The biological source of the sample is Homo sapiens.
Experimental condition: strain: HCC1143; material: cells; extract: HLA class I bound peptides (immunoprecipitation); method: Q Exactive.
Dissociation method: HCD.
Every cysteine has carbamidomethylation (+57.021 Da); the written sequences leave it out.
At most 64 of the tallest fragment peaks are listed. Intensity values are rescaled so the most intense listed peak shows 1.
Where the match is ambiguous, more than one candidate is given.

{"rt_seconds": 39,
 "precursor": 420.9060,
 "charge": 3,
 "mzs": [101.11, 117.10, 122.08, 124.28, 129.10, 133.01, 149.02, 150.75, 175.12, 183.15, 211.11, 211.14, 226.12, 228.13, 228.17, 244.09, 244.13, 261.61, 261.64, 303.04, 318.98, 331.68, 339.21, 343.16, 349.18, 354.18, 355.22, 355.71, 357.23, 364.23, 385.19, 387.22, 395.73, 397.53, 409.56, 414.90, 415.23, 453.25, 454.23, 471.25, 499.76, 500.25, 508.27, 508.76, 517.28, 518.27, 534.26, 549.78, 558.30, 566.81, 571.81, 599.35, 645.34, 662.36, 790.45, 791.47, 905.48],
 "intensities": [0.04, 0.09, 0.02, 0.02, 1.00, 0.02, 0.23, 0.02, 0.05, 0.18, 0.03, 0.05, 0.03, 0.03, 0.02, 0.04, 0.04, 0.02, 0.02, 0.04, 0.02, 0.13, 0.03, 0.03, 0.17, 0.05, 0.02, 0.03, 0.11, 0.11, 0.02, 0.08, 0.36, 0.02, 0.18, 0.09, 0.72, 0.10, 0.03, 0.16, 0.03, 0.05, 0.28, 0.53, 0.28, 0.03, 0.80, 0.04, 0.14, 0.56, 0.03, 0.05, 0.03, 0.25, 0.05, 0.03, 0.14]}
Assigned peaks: 175.12 [y1 +R]; 349.18 [y3 +SS]; 534.26 [y5 +NA]; 662.36 [y6 +K]; 331.68 [y6^2]; 790.45 [y7 +K]; 395.73 [y7^2]; 905.48 [y8 +D]; 453.25 [y8^2]; 517.28 [y9^2 +Q]; 566.81 [y10^2 +V]; 228.17 [b2 +KV]; 471.25 [b4 +QD]; 599.35 [b5 +K]; 364.23 [b6^2 +K]; 645.34 [y6-17]; 387.22 [y7-17^2]; 508.27 [y9-18^2]; 508.76 [y9-17^2]; 558.30 [y10-17^2]; 211.14 [b2-17]; 339.21 [b3-17]; 454.23 [b4-17]; 355.22 [b6-18^2]; 355.71 [b6-17^2]; 101.11 [a1]; 414.90 [precursor-18^3]; 415.23 [precursor-17^3]; 228.13 [internal VQ]; 244.09 [internal QD]; 244.13 [internal DK]; 343.16 [internal VQD]
Best hit: KVQDKKNASSR (prob. 0.99)
PTMs: none
Elemental formula: C51H93N19O18
Share of listed intensity explained: 70%
Cleavages seen: 8 of 10
Protein: Ensconsin (MAP7, Q14244)
Species: Homo sapiens
Precursor neutral mass: 1259.696 Da
Stretches of unproven order: N7-A8